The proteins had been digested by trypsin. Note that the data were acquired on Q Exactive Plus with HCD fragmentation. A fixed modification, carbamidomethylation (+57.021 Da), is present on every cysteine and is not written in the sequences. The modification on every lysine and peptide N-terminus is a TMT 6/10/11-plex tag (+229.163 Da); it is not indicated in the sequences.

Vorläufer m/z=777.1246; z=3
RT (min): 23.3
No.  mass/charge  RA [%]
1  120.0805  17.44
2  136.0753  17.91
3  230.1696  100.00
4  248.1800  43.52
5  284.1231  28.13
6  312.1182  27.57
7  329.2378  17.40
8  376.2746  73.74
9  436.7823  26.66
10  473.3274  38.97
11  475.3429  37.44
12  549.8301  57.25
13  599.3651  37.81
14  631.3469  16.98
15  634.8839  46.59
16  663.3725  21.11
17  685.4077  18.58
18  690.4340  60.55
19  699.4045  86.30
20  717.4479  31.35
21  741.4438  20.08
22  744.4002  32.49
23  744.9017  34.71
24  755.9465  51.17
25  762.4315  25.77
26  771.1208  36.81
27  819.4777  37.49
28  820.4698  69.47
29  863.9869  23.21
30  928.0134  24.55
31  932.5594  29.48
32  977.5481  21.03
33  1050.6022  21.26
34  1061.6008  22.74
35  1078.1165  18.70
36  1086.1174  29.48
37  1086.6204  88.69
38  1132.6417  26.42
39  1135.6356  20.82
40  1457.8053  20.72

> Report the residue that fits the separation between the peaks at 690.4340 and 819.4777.
Between the peaks lies a gap of 129.0437, matching glutamate (E), for which the residue mass is 129.0426.

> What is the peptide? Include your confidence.
GEVKPEVAELESQVK
Reliability: very strong, 99%

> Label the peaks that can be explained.
230.1696 [cleaved tag], 376.2746 [y1], 436.7823 [b4(2+)], 475.3429 [y2], 549.8301 [b6(2+)], 599.3651 [b7(2+)], 634.8839 [b8(2+)], 690.4340 [y4], 699.4045 [b9(2+)], 755.9465 [b10(2+)], 771.1208 [p-H2O(3+)], 819.4777 [y5], 820.4698 [b11(2+)], 863.9869 [b12(2+)], 928.0134 [b13(2+)], 932.5594 [y6], 977.5481 [b14(2+)], 1061.6008 [y7], 1132.6417 [y8], 1457.8053 [y11]

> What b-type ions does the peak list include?
b4, b6, b7, b8, b9, b10, b11, b12, b13 and b14.

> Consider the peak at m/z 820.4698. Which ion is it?
That's b11(2+) at m/z 820.4698, in other words the first 11 residues (GEVKPEVAELE), charge 2+.

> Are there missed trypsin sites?
Missed cleavages: none.